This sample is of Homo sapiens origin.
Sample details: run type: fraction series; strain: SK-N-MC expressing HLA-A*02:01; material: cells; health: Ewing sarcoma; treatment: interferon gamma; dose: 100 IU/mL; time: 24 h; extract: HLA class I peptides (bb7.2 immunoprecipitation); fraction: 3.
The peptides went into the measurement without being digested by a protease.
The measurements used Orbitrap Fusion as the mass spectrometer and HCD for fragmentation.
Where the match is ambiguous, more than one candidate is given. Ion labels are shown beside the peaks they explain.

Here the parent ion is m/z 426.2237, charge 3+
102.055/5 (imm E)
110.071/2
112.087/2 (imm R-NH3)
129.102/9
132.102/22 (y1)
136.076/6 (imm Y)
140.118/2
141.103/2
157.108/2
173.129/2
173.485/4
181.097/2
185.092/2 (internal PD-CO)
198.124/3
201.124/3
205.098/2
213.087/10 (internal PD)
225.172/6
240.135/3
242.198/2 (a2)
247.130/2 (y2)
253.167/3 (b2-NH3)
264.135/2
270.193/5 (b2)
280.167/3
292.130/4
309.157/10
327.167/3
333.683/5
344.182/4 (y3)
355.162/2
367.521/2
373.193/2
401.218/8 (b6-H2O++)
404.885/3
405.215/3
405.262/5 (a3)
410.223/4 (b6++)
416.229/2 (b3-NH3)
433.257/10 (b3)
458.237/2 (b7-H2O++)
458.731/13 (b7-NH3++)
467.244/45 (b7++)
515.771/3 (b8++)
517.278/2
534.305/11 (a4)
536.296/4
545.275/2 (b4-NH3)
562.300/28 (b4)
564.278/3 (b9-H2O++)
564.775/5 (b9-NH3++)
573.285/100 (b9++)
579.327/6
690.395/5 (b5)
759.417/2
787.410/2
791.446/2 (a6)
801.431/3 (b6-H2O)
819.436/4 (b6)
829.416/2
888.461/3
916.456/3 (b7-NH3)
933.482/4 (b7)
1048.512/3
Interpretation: RLYEKENPDI (confidence 99%)
Molecular formula: C56H89N15O19 | Backbone bonds with an ion: 8 of 9 | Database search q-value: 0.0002 | Species: Homo sapiens | Neutral mass: 1275.649 Da | Order not fixed by the main ion series: R1-L2